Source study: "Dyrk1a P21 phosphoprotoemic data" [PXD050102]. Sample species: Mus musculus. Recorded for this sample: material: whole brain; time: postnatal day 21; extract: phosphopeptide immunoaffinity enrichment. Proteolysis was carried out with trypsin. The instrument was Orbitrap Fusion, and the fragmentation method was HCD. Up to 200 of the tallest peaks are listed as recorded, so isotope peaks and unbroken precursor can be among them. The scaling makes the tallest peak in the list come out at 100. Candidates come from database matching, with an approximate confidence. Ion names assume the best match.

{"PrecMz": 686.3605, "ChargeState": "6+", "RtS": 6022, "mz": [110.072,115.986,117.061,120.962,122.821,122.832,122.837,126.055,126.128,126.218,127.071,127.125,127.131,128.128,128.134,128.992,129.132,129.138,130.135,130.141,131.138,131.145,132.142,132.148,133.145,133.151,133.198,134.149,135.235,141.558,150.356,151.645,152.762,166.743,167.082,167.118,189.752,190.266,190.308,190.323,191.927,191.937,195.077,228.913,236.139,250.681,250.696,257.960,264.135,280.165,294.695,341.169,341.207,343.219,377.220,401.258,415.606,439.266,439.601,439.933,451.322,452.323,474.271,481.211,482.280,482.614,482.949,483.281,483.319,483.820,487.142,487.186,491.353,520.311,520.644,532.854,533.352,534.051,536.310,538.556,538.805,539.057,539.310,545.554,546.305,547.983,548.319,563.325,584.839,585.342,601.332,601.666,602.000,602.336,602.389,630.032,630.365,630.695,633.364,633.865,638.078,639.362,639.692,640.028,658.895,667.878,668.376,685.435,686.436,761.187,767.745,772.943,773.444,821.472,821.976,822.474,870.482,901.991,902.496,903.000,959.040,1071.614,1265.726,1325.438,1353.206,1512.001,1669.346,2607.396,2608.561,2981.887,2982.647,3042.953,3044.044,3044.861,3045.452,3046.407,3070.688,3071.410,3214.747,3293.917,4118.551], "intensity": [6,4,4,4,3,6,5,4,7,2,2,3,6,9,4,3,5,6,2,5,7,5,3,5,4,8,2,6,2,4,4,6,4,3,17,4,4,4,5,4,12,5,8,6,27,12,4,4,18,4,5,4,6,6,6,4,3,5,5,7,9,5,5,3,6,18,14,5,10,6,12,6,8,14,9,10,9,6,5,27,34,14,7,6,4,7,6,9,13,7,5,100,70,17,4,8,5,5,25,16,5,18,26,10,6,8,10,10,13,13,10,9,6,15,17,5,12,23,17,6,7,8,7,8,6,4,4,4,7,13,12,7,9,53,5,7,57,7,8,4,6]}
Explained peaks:
- y1 +K(tmtpro), 451.322
- y2^2+ +H, 294.695
- y3^2+ +P, 343.219
- y7, 1071.614
- y7^2+, 536.310
- y8^2+ +P, 584.839
- y9 +P, 1265.726
- y9^2+, 633.364
- b3^2+ +(tmtpro)-VK(tmtpro)E, 483.319
- b4^2+ +V, 532.854
- b5^3+ +H, 401.258
- b6^2+ +D, 658.895
- b6^3+, 439.601
- b7^3+ +E, 482.614
- b8^3+ +L, 520.311
- b9^3+ +E, 563.325
- b10^2+ +D, 901.991
- b10^3+, 601.666
- b11^3+ +L, 639.362
- y10-98^2+, 667.878
- y12-98^2+, 772.943
- y13-98^2+, 821.472
- imm. H, 110.072
- reporter ion, 126.128
- reporter ion, 127.125
- reporter ion, 127.131
- reporter ion, 128.128
- reporter ion, 128.134
- reporter ion, 129.132
- reporter ion, 129.138
- reporter ion, 130.135
- reporter ion, 130.141
- reporter ion, 131.138
- reporter ion, 131.145
- reporter ion, 132.142
- reporter ion, 132.148
- reporter ion, 133.145
- reporter ion, 133.151
- reporter ion, 134.149
- b6^3+ isotope, 439.933
- y1 isotope, 452.323
- b7^3+ isotope, 482.949
- b7^3+ 2nd isotope, 483.281
- b3^2+ isotope, 483.820
- b8^3+ isotope, 520.644
- b4^2+ isotope, 533.352
- y8^2+ isotope, 585.342
- b10^3+ isotope, 602.000
- b10^3+ 2nd isotope, 602.336
- y9^2+ isotope, 633.865
- b11^3+ isotope, 639.692
- b11^3+ 2nd isotope, 640.028
- y10-98^2+ isotope, 668.376
- y12-98^2+ isotope, 773.444
- y13-98^2+ isotope, 821.976
- y13-98^2+ 2nd isotope, 822.474
- b10^2+ isotope, 902.496
- b10^2+ 2nd isotope, 903.000
Likeliest peptide: (tmtpro)-VK(tmtpro)EVHDELEDLPS(ph)PPPPLS(ph)PPPTTSPHK(tmtpro)
Estimated probability: 99%
Mods: a TMTpro tag on the N-terminus, a TMTpro tag on K2, phosphorylation on S13, phosphorylation on S19 and a TMTpro tag on K28 | Chemical formula: C161[13C]21H291N37[15N]6O59P2 | Precursor error: +2.4 ppm | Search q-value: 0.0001 | From protein: Gephyrin (Gphn, Q8BUV3) | Organism: Mus musculus | Precursor neutral mass: 4112.119 Da | Order not fixed by the main ion series: V1-E3, P12-S19, P22-S25